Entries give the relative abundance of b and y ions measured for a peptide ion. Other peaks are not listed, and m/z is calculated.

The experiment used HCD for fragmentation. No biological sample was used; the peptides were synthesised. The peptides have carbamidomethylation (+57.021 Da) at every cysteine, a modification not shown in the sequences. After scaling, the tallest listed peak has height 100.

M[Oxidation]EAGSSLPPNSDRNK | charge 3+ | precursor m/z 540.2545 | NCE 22
(927.464,10) (y8)
(830.411,14) (y7)
(736.360,13) (y14++)
(692.292,18) (b7)
(671.839,100) (y13++)
(636.321,84) (y12++)
(619.316,3) (y5)
(607.810,12) (y11++)
(579.208,4) (b6)
(564.294,15) (y10++)
(520.778,8) (y9++)
(464.236,93) (y8++)
(415.709,3) (y7++)
(405.144,4) (b4)
(348.122,21) (b3)
(277.085,32) (b2)
(209.132,4) (y3++)
(147.113,3) (y1)

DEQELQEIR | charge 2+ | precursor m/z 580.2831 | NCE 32
(915.489,58) (y7)
(872.363,2) (b7)
(787.431,100) (y6)
(743.321,1) (b6)
(658.388,97) (y5)
(615.262,3) (b5)
(545.304,84) (y4)
(502.178,21) (b4)
(458.248,2) (y7++)
(417.246,45) (y3)
(373.135,25) (b3)
(329.698,5) (y5++)
(288.203,48) (y2)
(273.156,2) (y4++)
(245.077,52) (b2)
(175.119,37) (y1)

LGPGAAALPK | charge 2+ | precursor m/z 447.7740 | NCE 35
(781.457,13) (y9)
(724.435,7) (y8)
(651.382,1) (b8)
(627.382,36) (y7)
(570.361,8) (y6)
(538.298,7) (b7)
(499.324,9) (y5)
(467.261,1) (b6)
(428.287,4) (y4)
(396.224,1) (b5)
(391.232,8) (y9++)
(362.721,100) (y8++)
(357.250,5) (y3)
(325.187,1) (b4)
(268.166,1) (b3)
(244.166,44) (y2)
(171.113,7) (b2)
(147.113,7) (y1)

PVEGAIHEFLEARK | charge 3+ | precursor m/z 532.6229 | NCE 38
(1270.690,6) (y11)
(1142.632,10) (y9)
(1029.548,69) (y8)
(892.489,100) (y7)
(763.446,99) (y6)
(749.904,46) (y13++)
(704.373,5) (b7)
(700.370,54) (y12++)
(635.849,36) (y11++)
(616.378,46) (y5)
(607.338,15) (y10++)
(567.314,20) (b6)
(515.277,93) (y8++)
(503.294,35) (y4)
(454.230,45) (b5)
(417.211,19) (b8++)
(383.193,11) (b4)
(374.251,66) (y3)
(352.690,39) (b7++)
(326.171,15) (b3)
(303.214,7) (y2)
(197.128,69) (b2)
(147.113,31) (y1)

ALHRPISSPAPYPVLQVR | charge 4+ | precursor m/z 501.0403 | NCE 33
(1030.579,23) (b10)
(874.515,4) (y7)
(862.489,16) (b8)
(800.454,1) (b15++)
(775.457,3) (b7)
(711.451,85) (y6)
(688.425,3) (b6)
(645.851,9) (b12++)
(614.398,32) (y5)
(575.341,1) (b5)
(564.320,19) (b11++)
(515.793,100) (b10++)
(515.330,59) (y4)
(480.275,15) (b9++)
(478.288,3) (b4)
(431.748,25) (b8++)
(402.246,12) (y3)
(388.232,1) (b7++)
(356.229,25) (y6++)
(344.716,1) (b6++)
(322.187,4) (b3)
(274.187,3) (y2)
(185.128,3) (b2)
(175.119,11) (y1)

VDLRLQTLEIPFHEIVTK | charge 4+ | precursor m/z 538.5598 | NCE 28
(1212.662,3) (y10)
(1083.620,9) (y9)
(1068.605,3) (b9)
(970.536,63) (y8)
(952.536,4) (b16++)
(939.562,2) (b8)
(903.001,4) (b15++)
(873.483,7) (y7)
(846.459,2) (b14++)
(826.478,10) (b7)
(726.414,12) (y6)
(725.430,6) (b6)
(713.901,10) (y12++)
(684.721,100) (y17+++)
(663.377,8) (y11++)
(646.379,68) (y16+++)
(608.684,7) (y15+++)
(606.835,13) (y10++)
(597.372,3) (b5)
(591.348,1) (b10++)
(589.356,6) (y5)
(542.313,29) (y9++)
(534.806,5) (b9++)
(485.771,82) (y8++)
(484.288,3) (b4)
(476.270,3) (y12+++)
(460.313,3) (y4)
(437.245,3) (y7++)
(413.743,4) (b7++)
(363.711,7) (y6++)
(363.219,5) (b6++)
(347.229,2) (y3)
(324.183,1) (y8+++)
(248.160,6) (y2)
(215.103,22) (b2)
(147.113,6) (y1)

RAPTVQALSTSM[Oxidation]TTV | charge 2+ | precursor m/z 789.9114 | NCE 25
(1360.689,17) (b13)
(1351.677,11) (y13)
(1259.641,35) (b12)
(1153.577,4) (y11)
(1112.606,39) (b11)
(1054.509,15) (y10)
(1025.574,79) (b10)
(926.450,22) (y9)
(924.526,36) (b9)
(855.413,27) (y8)
(837.494,100) (b8)
(742.329,26) (y7)
(731.372,32) (b14++)
(724.410,50) (b7)
(680.848,42) (b13++)
(655.297,12) (y6)
(653.373,62) (b6)
(630.324,15) (b12++)
(554.249,22) (y5)
(525.314,50) (b5)
(513.291,4) (b10++)
(467.217,19) (y4)
(462.767,11) (b9++)
(426.246,14) (b4)
(419.251,4) (b8++)
(320.182,22) (y3)
(228.146,30) (b2)
(219.134,34) (y2)

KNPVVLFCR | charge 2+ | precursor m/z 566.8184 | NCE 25
(1004.535,24) (y8)
(958.518,1) (b8)
(890.492,100) (y7)
(798.487,1) (b7)
(793.439,5) (y6)
(694.370,19) (y5)
(651.419,2) (b6)
(595.302,17) (y4)
(538.335,3) (b5)
(502.771,21) (y8++)
(482.218,9) (y3)
(445.749,24) (y7++)
(439.266,4) (b4)
(397.223,1) (y6++)
(347.689,1) (y5++)
(340.198,1) (b3)
(335.150,2) (y2)
(243.145,32) (b2)
(175.119,2) (y1)

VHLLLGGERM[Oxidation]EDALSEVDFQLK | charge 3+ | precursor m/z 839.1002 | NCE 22
(1149.615,15) (y10)
(1140.083,100) (y20++)
(1128.552,15) (b20++)
(1083.541,79) (y19++)
(1026.999,38) (y18++)
(970.457,90) (y17++)
(965.494,40) (y8)
(883.941,18) (b16++)
(878.462,17) (y7)
(819.419,29) (b15++)
(775.903,51) (b14++)
(719.361,38) (b13++)
(683.843,23) (b12++)
(576.387,40) (b5)
(535.324,21) (y4)
(463.303,35) (b4)
(350.219,62) (b3)
(237.135,88) (b2)
(147.113,25) (y1)

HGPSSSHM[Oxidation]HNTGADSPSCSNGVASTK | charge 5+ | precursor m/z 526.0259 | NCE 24
(1010.457,3) (y10)
(923.425,9) (y9)
(852.345,5) (b17++)
(811.345,1) (y24+++)
(763.394,35) (y8)
(760.303,38) (b15++)
(719.317,1) (y15++)
(716.787,24) (b14++)
(707.941,12) (b21+++)
(688.934,1) (b20+++)
(676.362,30) (y7)
(659.273,6) (b13++)
(650.920,1) (b19+++)
(623.755,3) (b12++)
(621.909,3) (b18+++)
(595.244,2) (b11++)
(568.566,19) (b17+++)
(562.320,43) (y6)
(554.259,4) (y11++)
(544.720,4) (b10++)
(539.555,8) (b16+++)
(507.204,100) (b15+++)
(505.298,9) (y5)
(487.698,3) (b9++)
(478.193,30) (b14+++)
(462.216,11) (y9++)
(439.851,5) (b13+++)
(416.172,4) (b12+++)
(406.230,36) (y4)
(397.165,7) (b11+++)
(382.201,2) (y8++)
(363.482,4) (b10+++)
(345.651,1) (b7++)
(338.685,2) (y7++)
(335.193,9) (y3)
(281.663,2) (y6++)
(248.160,5) (y2)
(195.088,2) (b2)
(147.113,3) (y1)

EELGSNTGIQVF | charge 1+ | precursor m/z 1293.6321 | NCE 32
(1128.553,5) (b11)
(1029.485,18) (b10)
(901.426,39) (b9)
(788.342,57) (b8)
(731.321,52) (b7)
(664.366,8) (y6)
(630.273,22) (b6)
(516.230,30) (b5)
(429.198,35) (b4)
(372.177,88) (b3)
(265.155,9) (y2)
(259.092,100) (b2)
(166.086,74) (y1)

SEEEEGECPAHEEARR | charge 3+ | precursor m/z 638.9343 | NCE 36
(965.491,4) (y8)
(868.438,1) (y7)
(849.860,70) (y14++)
(797.401,2) (y6)
(785.339,55) (y13++)
(720.818,64) (y12++)
(660.342,3) (y5)
(656.297,100) (y11++)
(627.786,14) (y10++)
(563.265,43) (y9++)
(531.300,5) (y4)
(483.249,34) (y8++)
(475.167,2) (b4)
(434.723,4) (y7++)
(402.257,7) (y3)
(399.204,6) (y6++)
(346.124,12) (b3)
(217.082,54) (b2)
(201.632,1) (y3++)
(175.119,23) (y1)

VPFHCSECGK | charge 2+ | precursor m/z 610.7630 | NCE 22
(1121.450,3) (y9)
(1074.413,2) (b9)
(1024.397,16) (y8)
(1017.392,4) (b8)
(877.329,17) (y7)
(857.361,7) (b7)
(740.270,15) (y6)
(641.286,2) (b5)
(580.240,4) (y5)
(561.229,100) (y9++)
(512.702,31) (y8++)
(481.256,8) (b4)
(439.168,9) (y7++)
(364.165,9) (y3)
(344.197,8) (b3)
(204.134,4) (y2)
(197.128,10) (b2)
(147.113,2) (y1)